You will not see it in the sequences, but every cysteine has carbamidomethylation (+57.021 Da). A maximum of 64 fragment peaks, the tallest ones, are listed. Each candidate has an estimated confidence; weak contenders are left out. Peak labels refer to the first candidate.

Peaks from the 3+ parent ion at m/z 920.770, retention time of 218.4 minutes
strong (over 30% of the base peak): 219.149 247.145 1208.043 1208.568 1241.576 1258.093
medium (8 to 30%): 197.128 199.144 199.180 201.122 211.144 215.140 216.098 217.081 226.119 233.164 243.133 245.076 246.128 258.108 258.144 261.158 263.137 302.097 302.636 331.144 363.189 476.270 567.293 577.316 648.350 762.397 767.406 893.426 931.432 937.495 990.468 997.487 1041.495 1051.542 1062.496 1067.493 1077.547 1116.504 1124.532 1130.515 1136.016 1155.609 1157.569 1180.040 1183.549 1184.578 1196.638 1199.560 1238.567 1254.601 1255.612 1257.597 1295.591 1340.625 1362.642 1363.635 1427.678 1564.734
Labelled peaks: [(363.189, "y3"), (476.270, "y4"), (577.316, "y5"), (648.350, "y6"), (762.397, "y7"), (893.426, "y8"), (1241.576, "y11"), (1340.625, "y12"), (1427.678, "y13"), (1564.734, "y14"), (1062.496, "y19++"), (1136.016, "y20++"), (1208.043, "y22++"), (1257.597, "y23++"), (247.145, "b2"), (1199.560, "b22++"), (258.144, "y2-H2O"), (219.149, "a2"), (197.128, "TL-H2O internal"), (199.144, "VV internal"), (201.122, "LS internal"), (215.140, "TL internal"), (217.081, "SE internal"), (1258.093, "y23++ M+1")]
Interpretation: FVVGSFGTCLQHSVSNFMNATLSEK, 99%
Modified residues: only the fixed ones; Molecular formula: C121H186N32O38S2; Calculated monoisotopic mass: 2759.3047 Da; Matched intensity: 52%; Backbone bonds with an ion: 14 of 24; From protein: Kinetochore-associated protein 1 (KNTC1, P50748); Species: Homo sapiens; Neutral mass: 2759.288 Da; Residues whose order the peaks leave open: F1-V2, G4-S5, G7-Q11, S15-F17, S23-K25

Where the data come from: Species of origin: Homo sapiens. Protease for the digest: trypsin. Fragmentation type: HCD.